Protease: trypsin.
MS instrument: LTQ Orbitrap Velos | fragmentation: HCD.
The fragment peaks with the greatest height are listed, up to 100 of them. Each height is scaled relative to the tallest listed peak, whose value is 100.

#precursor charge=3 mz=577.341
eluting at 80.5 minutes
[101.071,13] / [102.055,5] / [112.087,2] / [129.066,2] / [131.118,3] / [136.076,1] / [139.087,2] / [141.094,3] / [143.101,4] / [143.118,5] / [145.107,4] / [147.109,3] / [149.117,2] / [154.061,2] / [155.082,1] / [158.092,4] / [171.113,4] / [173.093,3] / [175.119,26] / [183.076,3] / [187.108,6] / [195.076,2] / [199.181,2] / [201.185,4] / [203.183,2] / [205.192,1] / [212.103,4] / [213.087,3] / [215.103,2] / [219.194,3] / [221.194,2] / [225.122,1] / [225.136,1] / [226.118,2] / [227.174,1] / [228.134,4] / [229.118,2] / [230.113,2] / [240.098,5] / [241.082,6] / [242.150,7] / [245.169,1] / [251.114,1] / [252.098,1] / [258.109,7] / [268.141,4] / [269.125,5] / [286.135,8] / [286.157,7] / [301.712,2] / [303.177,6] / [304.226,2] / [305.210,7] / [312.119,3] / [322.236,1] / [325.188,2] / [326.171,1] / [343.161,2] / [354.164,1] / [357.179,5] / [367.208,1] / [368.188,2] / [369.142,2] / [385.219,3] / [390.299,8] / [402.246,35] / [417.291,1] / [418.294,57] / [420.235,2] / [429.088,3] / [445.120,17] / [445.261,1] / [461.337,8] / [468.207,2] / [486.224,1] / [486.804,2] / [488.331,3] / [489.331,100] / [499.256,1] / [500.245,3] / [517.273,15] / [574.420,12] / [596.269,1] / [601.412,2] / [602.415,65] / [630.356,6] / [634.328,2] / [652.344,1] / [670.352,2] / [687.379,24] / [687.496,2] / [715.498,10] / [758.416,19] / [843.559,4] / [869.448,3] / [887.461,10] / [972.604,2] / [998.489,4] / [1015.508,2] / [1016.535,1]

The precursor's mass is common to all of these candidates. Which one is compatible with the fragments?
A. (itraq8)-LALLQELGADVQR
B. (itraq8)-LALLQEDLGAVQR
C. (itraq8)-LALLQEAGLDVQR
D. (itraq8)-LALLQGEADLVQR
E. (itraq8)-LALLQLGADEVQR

C, namely (itraq8)-LALLQEAGLDVQR. Ion types: b and y; matched: 13 for A, 12 for B, 15 for C, 11 for D and 10 for E.

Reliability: 99%
Peak assignments: 175.119 y1, 303.177 y2, 402.246 y3, 517.273 y4, 630.356 y5, 687.379 y6, 758.416 y7, 887.461 y8, 1015.508 y9, 418.294 b1, 489.331 b2, 602.415 b3, 715.498 b4, 843.559 b5, 972.604 b6, 158.092 y1-NH3, 385.219 y3-NH3, 499.256 y4-H2O, 500.245 y4-NH3, 670.352 y6-NH3, 869.448 y8-H2O, 998.489 y9-NH3, 390.299 a1, 461.337 a2, 574.420 a3, 129.066 internal AG, 143.118 internal GL-CO, 171.113 internal GL, 187.108 internal DV-CO, 199.181 internal LL-CO, 215.103 internal DV, 227.174 internal LL, 228.134 internal VQ, 229.118 internal LD, 230.113 internal QE-CO, 240.098 internal QE-H2O, 242.150 internal LQ, 258.109 internal QE, 286.135 internal GLD, 343.161 internal DVQ, 357.179 internal AGLD, 101.071 Q immonium, 102.055 E immonium, 112.087 R-NH3 immonium, 305.210 intact tag